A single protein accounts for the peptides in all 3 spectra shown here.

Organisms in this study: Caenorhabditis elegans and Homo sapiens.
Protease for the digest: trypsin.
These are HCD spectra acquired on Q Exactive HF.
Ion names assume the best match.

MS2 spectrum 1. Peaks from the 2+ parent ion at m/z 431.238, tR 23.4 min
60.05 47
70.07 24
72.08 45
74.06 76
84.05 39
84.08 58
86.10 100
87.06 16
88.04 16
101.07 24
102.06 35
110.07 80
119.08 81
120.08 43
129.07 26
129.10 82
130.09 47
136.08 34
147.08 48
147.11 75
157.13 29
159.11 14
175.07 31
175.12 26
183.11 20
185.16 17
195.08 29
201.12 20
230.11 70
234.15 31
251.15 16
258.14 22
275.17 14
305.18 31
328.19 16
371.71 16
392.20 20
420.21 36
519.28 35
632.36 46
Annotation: y(1) (147.11); y(2) (234.15); y(3) (305.18); y(4) (420.21); y(5) (519.28); y(6) (632.36); b(2) (230.11); y(1)-18 (129.10); y(1)-17 (130.09); y(7)-18^2+ (371.71); a(1) (74.06); int(IVD) (328.19); imm S (60.05); imm V (72.08); imm Q-17 (84.05); imm K-17 (84.08); imm L/I (86.10); imm D (88.04); imm Q (101.07)
Match: TQIVDASK, probability 99%

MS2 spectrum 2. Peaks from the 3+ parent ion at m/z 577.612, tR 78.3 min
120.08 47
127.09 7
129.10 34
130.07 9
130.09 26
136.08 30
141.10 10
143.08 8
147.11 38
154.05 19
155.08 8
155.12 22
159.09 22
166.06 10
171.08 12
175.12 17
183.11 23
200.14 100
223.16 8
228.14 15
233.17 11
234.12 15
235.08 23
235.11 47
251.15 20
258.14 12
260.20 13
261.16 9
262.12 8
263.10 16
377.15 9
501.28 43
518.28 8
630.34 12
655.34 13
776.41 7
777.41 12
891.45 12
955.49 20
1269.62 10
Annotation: y(1) (147.11); y(2) (260.20); y(4) (518.28); y(5) (655.34); y(8) (955.49); y(10) (1269.62); b(2) (228.14); y(1)-18 (129.10); y(1)-17 (130.09); a(2) (200.14); imm W (159.09)
Match: NISM[Oxidation]WQSNVHEELK, probability 99%

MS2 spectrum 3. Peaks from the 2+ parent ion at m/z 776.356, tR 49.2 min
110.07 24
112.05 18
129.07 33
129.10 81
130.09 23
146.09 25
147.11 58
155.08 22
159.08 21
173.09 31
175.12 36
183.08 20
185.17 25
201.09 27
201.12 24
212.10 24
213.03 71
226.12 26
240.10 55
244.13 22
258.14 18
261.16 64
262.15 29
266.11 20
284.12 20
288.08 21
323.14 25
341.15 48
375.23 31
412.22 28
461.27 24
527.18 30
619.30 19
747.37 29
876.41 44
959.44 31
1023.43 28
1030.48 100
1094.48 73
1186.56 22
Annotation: y(1) (175.12); y(2) (262.15); y(3) (375.23); y(5) (619.30); y(6) (747.37); y(7) (876.41); y(8) (1023.43); y(9) (1094.48); b(2) (201.09); y(8)-64 (959.44); y(9)-64 (1030.48); y(11)-64 (1186.56); b(2)-18 (183.08); b(3)-18 (284.12); b(4)-18 (341.15); a(2) (173.09); int(TGV) (258.14)
Match: EATGVAM[Oxidation]EQEDLSR, probability 99%

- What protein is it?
  Spectrin beta chain (sma-1, G5EFW3, Caenorhabditis elegans).